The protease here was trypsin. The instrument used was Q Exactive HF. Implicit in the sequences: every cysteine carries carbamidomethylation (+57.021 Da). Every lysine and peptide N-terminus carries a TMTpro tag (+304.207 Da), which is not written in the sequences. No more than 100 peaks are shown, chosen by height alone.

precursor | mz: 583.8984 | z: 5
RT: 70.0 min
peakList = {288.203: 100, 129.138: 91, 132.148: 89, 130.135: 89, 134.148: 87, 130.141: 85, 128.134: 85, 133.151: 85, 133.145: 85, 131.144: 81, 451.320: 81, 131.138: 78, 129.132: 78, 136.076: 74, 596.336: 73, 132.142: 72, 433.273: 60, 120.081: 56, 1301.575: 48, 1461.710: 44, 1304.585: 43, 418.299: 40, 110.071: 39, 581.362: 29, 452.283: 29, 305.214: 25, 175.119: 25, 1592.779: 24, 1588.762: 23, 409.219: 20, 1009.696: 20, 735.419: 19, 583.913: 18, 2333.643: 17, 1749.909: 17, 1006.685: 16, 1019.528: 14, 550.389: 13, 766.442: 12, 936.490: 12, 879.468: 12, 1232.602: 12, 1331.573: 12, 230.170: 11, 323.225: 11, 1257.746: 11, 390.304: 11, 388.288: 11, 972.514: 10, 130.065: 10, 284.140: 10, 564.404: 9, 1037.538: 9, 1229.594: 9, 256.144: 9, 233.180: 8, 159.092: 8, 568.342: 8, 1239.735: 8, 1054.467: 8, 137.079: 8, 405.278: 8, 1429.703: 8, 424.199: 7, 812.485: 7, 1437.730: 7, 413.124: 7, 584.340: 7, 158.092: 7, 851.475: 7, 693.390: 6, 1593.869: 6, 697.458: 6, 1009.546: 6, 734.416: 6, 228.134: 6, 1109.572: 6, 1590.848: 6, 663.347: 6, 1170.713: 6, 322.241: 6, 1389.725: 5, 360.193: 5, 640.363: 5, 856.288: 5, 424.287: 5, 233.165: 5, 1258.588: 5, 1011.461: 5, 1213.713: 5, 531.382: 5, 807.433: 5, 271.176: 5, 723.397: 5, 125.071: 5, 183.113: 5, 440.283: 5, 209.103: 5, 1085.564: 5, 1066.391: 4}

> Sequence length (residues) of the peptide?
The peptide has 19 residues.

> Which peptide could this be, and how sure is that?
QYPWGTVQVENEAHCDFVK
Estimated probability: 99%

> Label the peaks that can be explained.
imm H = 110.071, imm F = 120.081, reporter ion = 128.134, reporter ion = 129.132, reporter ion = 129.138, reporter ion = 130.135, reporter ion = 130.141, reporter ion = 131.138, reporter ion = 131.144, reporter ion = 132.142, reporter ion = 132.148, reporter ion = 133.145, reporter ion = 133.151, reporter ion = 134.148, imm Y = 136.076, imm Y isotope = 137.079, imm W = 159.092, whole tag = 305.214, a1 = 405.278, internal-HCD = 413.124, b1 = 433.273, y1 = 451.320, y2 = 550.389, a2 = 568.342, b2 = 596.336, b3 = 693.390, y3 = 697.458, y4 = 812.485, a4 = 851.475, b4 = 879.468, b5 = 936.490, y5 = 972.514, a6 = 1009.546, b6-H2O = 1019.528, b6 = 1037.538, y6 = 1109.572

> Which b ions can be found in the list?
b1, b2, b3, b4, b5 and b6.

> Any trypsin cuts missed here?
No, none.

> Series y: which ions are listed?
y1, y2, y3, y4, y5 and y6.